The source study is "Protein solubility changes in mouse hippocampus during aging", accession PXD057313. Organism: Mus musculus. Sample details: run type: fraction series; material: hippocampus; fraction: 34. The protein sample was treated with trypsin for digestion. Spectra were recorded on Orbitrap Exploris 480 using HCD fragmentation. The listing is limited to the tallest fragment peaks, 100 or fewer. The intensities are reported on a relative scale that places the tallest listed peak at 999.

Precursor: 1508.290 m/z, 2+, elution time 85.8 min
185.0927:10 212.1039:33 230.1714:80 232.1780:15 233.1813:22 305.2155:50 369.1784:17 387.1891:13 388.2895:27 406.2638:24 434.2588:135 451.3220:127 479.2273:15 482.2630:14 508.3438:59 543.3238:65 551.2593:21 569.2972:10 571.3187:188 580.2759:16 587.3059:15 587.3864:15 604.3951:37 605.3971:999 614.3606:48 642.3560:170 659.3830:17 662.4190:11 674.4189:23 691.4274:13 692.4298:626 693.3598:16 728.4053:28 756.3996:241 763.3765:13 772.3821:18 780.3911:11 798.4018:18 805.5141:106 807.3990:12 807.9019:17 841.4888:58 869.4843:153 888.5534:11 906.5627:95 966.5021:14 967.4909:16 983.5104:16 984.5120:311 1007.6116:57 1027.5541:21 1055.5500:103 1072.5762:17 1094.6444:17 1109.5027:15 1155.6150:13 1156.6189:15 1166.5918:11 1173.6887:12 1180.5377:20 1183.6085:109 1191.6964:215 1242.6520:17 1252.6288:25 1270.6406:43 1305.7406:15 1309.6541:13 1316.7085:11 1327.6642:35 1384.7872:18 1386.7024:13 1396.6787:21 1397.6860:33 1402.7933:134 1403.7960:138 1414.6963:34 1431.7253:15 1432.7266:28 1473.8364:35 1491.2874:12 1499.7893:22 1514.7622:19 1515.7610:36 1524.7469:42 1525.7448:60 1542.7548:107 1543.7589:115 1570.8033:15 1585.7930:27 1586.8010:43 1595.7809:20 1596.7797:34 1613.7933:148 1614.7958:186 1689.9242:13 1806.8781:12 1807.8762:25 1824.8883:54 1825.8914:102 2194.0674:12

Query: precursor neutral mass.
The expression (m/z − 1.00728) × 2 evaluates to 3014.565 Da.

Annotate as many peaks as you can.
ion	m/z
y1 +K[TMTpro]	451.32
y2 +G	508.34
y3 +P	605.40
y4 +S	692.43
y5 +I	805.51
y6 +T	906.56
y7 +T	1007.61
y8 +S	1094.64
y9 +P	1191.70
y10 +N	1305.74
y11 +P	1402.79
y12 +A	1473.84
b1 +[TMTpro]-E	434.26
b2 +H	571.32
b3 +A	642.36
b4 +N	756.40
b5 +I	869.48
b6 +D	984.51
b7 +A	1055.55
b8 +Q	1183.61
b9 +S	1270.64
b10 +G	1327.66
b11 +S	1414.70
b12 +Q	1542.75
b13 +A	1613.79
b13^2	807.40
b15 +PN	1824.89
y3-H2O	587.39
y4-H2O	674.42
y6-H2O	888.55
y9-H2O	1173.69
y11-H2O	1384.79
b6-H2O	966.50
b6-NH3	967.49
b8-NH3	1166.59
b9-H2O	1252.63
b10-H2O	1309.65
b11-H2O	1396.68
b12-H2O	1524.75
b13-H2O	1595.78
b13-H2O^2	798.40
b15-H2O	1806.88
b15-NH3	1807.88
a1	406.26
a2	543.32
a3	614.36
a4	728.41
a5	841.49
a7	1027.55
a8	1155.62
a9	1242.65
a11	1386.70
a12	1514.76
a13	1585.79
precursor-NH3^2	1499.79
internal PS	185.09
internal PN	212.10
internal PSTT	387.19
internal PSTTIS	587.31
intact tag	305.22
b13^2 M+1	807.90
a8 M+1	1156.62
b11-H2O M+1	1397.69
y11 M+1	1403.80
b12-H2O M+1	1525.74
b12 M+1	1543.76
a13 M+1	1586.80
b13-H2O M+1	1596.78
b13 M+1	1614.80
b15 M+1	1825.89

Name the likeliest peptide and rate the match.
[TMTpro]-EHANIDAQSGSQAPNPSTTISPGK[TMTpro]
P(correct): 0.99

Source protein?
NAD-dependent protein deacetylase sirtuin-2 (Sirt2, Q8VDQ8), residues 348 to 371.

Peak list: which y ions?
y1, y2, y3, y4, y5, y6, y7, y8, y9, y10, y11 and y12.

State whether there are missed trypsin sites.
It has none.

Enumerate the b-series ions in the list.
b1, b2, b3, b4, b5, b6, b7, b8, b9, b10, b11, b12, b13 and b15.